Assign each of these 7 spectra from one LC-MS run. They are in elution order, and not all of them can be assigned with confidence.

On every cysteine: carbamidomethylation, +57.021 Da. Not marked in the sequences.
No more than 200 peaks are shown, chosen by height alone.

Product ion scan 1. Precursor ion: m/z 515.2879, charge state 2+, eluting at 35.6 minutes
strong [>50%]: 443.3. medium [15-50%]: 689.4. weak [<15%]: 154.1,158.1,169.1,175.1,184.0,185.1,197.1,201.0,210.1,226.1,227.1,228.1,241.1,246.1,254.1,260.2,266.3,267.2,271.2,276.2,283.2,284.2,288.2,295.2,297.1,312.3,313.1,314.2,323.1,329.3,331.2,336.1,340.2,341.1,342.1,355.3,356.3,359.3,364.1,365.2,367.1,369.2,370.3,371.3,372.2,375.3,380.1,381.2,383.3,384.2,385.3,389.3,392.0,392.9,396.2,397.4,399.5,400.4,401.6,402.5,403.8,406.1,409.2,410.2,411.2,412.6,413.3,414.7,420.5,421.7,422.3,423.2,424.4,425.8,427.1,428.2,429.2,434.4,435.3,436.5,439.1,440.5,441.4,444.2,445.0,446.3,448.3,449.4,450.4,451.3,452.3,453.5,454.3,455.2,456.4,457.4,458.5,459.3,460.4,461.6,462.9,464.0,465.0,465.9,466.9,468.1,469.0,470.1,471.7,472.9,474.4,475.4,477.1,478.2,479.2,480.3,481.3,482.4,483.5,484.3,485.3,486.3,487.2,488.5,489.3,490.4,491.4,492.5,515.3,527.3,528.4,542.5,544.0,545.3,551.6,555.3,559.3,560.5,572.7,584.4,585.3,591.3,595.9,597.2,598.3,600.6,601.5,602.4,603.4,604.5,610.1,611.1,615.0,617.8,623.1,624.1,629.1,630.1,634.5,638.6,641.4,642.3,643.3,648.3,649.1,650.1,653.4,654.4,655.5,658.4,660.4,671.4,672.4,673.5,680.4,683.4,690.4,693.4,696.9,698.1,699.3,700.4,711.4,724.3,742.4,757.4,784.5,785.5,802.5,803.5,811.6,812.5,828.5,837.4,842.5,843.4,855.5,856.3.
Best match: SGT[-18.0106]ISVNTLR
Match confidence: 0.85
Close rivals: none
Ions assigned:
443.3,y8^2
689.4,y6
313.1,a4
802.5,y7
434.4,y8-H2O^2
602.4,y5
471.7,y9^2
341.1,b4
671.4,y6-H2O
690.4,y6 M+1
485.3,y4-H2O
228.1,b3
428.2,b5
803.5,y7 M+1
672.4,y6-H2O M+1
603.4,y5 M+1
429.2,b5 M+1

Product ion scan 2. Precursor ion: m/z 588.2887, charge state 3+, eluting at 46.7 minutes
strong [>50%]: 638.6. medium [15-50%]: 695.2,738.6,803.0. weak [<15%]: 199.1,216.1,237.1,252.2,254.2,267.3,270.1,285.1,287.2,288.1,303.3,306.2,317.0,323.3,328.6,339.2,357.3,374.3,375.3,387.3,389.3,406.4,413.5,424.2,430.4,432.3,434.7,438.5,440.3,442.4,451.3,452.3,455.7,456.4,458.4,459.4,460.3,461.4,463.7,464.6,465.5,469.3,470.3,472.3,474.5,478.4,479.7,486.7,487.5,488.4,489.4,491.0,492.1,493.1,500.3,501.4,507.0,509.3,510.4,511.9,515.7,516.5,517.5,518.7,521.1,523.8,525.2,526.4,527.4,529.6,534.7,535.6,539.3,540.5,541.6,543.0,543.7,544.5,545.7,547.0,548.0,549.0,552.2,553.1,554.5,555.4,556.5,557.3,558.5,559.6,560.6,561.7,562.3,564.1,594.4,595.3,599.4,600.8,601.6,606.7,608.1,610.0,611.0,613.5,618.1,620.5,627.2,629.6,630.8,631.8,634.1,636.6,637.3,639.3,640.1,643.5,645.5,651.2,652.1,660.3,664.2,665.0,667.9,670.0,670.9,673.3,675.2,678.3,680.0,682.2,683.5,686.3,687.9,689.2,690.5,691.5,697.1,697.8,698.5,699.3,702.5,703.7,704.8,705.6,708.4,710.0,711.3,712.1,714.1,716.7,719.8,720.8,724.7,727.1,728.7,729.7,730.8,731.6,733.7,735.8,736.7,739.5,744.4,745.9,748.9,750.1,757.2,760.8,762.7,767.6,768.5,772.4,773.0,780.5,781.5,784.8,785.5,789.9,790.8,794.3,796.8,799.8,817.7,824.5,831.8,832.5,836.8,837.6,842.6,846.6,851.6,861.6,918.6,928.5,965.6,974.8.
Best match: ASQSIGTSIHWYQ[+0.9840]QR
Match confidence: 0.55
Close rivals: ASQSIGTSIHWYQQ[+0.9840]R (prob. 0.15); ASQ[+0.9840]SIGTSIHWYQQR (prob. 0.15)
Too few site-determining ions to place the modification firmly.
Ions assigned (top candidate):
638.6,y10^2
738.6,y12^2
803.0,y13^2
695.2,y11^2
529.6,y13-H2O^3
559.6,y8^2
535.6,y13^3
469.3,b5-H2O
846.6,y14^2

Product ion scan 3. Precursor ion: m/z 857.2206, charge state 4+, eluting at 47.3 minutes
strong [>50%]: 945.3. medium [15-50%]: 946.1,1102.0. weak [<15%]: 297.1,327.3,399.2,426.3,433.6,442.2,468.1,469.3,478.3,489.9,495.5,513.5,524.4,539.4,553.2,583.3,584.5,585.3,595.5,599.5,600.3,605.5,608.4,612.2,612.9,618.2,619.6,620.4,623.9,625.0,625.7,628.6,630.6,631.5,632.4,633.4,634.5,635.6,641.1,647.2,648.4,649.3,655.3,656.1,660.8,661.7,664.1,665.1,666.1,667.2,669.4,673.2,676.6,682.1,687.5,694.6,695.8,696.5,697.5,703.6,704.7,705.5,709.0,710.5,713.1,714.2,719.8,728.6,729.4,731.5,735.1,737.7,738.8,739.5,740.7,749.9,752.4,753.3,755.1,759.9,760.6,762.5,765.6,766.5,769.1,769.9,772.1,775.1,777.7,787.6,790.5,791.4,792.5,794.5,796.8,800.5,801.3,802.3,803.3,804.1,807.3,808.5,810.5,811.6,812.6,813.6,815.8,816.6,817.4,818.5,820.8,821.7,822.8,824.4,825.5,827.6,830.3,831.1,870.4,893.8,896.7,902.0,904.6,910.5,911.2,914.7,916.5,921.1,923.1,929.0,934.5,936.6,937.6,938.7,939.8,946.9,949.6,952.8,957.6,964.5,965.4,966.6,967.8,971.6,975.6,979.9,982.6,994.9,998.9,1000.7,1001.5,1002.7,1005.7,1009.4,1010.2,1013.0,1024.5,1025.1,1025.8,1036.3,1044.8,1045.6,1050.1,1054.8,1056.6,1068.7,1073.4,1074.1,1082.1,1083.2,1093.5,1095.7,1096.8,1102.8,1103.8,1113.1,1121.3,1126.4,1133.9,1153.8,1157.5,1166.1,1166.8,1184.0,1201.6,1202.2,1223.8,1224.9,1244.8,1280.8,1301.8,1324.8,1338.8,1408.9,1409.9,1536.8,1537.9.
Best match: KILAAQAQLSAQGGAQPSVEAPAPPRPTATQ[+0.9840]LTR
Match confidence: 0.30
Close rivals: KILAAQAQLSAQGGAQPSVEAPAPPRPTATQLTR picked at isotope +1 (prob. 0.25); KILAAQAQLSAQGGAQ[+0.9840]PSVEAPAPPRPTATQLTR (prob. 0.10)
Ions assigned (top candidate):
945.3,y18^2
1102.0,y22^2
769.1,b16^2
1009.4,y19^2
1073.4,y21^2
703.6,y13^2
739.5,y14^2
1166.1,y23^2
804.1,y15^2
824.4,b8
1095.7,b11
937.6,b9
641.1,b13^2
1223.8,b12
825.5,b8 M+1
1096.8,b11 M+1
1224.9,b12 M+1

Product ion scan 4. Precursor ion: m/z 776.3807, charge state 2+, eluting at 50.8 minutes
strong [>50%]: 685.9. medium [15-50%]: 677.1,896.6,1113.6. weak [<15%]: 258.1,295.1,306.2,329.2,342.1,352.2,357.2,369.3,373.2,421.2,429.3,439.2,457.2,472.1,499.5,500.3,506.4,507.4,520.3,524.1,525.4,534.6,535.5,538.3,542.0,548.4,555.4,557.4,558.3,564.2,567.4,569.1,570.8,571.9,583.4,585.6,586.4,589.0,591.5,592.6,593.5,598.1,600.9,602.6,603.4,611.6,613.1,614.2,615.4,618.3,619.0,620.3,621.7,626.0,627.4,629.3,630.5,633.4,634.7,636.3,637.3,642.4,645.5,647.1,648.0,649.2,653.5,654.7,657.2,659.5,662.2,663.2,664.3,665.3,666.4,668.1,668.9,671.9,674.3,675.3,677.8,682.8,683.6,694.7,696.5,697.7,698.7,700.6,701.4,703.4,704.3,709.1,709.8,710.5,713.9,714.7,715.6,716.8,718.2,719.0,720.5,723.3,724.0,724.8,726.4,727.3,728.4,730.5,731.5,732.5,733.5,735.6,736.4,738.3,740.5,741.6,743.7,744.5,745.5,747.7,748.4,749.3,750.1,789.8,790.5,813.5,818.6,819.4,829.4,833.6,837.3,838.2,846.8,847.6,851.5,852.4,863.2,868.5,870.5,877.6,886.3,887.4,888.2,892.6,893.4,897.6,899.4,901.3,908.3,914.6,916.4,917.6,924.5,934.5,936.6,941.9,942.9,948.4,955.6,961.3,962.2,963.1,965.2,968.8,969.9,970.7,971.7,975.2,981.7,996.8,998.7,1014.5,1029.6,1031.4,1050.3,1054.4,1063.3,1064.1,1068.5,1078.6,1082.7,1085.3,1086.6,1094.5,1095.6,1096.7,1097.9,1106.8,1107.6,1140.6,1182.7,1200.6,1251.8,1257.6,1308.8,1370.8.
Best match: DQGRPFQGQVSGLY
Match confidence: 0.99
Close rivals: none
Ions assigned:
685.9,b13^2
1113.6,b10
629.3,b12^2
829.4,b7
1095.6,y10
620.3,b12-H2O^2
1014.5,b9
1200.6,b11
457.2,b4
701.4,b6
1257.6,b12
538.3,y5
851.5,y8
886.3,b8
1308.8,y12
852.4,y8 M+1

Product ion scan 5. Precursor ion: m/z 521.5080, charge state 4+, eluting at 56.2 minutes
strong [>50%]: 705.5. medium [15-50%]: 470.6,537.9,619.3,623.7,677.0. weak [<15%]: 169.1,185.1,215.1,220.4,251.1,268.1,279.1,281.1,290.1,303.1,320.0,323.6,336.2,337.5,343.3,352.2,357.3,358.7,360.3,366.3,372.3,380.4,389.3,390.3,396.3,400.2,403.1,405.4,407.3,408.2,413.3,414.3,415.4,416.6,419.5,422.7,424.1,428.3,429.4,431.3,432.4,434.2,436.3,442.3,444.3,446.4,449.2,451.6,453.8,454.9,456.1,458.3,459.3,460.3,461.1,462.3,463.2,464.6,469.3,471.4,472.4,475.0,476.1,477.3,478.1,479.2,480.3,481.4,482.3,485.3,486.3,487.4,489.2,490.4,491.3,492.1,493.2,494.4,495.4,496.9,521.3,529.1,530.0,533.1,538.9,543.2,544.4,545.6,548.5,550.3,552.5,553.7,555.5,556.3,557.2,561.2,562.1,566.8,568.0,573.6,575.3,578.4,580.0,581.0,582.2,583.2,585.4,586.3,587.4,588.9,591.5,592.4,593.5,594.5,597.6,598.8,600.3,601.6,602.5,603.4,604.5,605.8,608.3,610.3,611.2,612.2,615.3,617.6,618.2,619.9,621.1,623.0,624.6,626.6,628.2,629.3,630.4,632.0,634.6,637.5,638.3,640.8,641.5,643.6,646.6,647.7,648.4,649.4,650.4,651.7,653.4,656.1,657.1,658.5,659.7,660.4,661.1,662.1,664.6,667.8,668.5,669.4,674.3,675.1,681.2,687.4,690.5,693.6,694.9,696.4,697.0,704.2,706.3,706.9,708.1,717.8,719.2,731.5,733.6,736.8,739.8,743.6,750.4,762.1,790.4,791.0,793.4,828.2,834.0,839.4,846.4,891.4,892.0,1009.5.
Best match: [+27.9949]-VDSSSGLGDYLELHIHQGK
Match confidence: 0.35
Close rivals: VDSS[+27.9949]SGLGDYLELHIHQGK (prob. 0.30); VDS[+27.9949]SSGLGDYLELHIHQGK (prob. 0.15)
Too few site-determining ions to place the modification firmly.
Ions assigned (top candidate):
705.5,y12^2
470.6,y12^3
619.3,y10^2
677.0,y11^2
537.9,y9^2
656.1,b7-H2O
561.2,b6
481.4,y8^2
543.2,b6-H2O
617.6,b12-H2O^2
834.0,y15^2
674.3,b7
762.1,y13^2
846.4,b9
215.1,a2
469.3,y4
562.1,b6 M+1
657.1,b7-H2O M+1
544.4,b6-H2O M+1

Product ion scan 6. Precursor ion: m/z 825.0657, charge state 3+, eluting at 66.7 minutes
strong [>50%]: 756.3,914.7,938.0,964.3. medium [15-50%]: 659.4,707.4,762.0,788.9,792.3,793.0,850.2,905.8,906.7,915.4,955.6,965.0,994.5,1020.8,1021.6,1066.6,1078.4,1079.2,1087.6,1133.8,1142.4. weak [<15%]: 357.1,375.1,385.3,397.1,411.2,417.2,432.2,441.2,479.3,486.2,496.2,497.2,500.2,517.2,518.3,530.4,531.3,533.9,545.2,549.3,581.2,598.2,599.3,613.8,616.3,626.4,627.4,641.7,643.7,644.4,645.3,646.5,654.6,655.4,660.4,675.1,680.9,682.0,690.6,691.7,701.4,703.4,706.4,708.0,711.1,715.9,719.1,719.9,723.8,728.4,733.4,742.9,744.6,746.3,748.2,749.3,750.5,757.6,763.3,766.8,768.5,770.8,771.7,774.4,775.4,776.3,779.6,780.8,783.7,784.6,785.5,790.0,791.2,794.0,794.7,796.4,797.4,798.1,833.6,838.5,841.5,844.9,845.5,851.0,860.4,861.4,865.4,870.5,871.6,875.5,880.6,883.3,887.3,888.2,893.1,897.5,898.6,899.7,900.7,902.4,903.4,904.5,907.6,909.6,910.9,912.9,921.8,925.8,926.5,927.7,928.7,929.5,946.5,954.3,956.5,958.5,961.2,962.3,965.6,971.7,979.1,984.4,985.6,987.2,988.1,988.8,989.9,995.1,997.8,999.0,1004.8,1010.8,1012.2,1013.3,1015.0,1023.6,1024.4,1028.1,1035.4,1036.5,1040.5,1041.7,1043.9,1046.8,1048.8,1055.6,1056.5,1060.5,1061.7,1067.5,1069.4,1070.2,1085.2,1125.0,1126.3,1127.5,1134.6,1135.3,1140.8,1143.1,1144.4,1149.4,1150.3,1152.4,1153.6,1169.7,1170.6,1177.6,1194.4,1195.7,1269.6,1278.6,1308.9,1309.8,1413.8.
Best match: unassigned

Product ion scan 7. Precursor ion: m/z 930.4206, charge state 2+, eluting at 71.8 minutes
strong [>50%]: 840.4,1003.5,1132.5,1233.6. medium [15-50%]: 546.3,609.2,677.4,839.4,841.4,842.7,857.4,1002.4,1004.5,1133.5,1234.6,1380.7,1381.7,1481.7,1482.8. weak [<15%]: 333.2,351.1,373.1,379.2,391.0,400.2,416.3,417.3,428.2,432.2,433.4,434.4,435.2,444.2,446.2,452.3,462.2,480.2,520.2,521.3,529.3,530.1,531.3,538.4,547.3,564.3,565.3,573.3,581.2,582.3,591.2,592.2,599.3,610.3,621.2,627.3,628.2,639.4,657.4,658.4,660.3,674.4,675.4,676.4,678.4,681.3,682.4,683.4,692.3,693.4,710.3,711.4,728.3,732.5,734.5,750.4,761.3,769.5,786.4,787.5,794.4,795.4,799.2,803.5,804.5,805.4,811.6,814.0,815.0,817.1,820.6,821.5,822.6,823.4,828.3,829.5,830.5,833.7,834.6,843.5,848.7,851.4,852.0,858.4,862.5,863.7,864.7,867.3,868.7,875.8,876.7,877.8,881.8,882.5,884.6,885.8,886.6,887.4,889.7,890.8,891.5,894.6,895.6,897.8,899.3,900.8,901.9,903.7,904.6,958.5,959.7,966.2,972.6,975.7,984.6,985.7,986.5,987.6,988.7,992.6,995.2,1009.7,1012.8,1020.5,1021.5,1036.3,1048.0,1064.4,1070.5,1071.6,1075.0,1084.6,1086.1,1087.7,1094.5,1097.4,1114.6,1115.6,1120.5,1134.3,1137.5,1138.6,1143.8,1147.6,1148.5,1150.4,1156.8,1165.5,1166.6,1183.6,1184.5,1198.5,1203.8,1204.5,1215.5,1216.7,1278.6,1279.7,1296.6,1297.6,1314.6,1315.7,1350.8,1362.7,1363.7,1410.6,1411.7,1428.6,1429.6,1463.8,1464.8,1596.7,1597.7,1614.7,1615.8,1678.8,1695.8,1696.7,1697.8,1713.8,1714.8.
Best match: unassigned

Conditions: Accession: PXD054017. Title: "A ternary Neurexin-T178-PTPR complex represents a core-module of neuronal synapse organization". The study's record names Mus musculus and Rattus norvegicus. Digest: trypsin. MS2 resolution: low (0.5 m/z tolerance).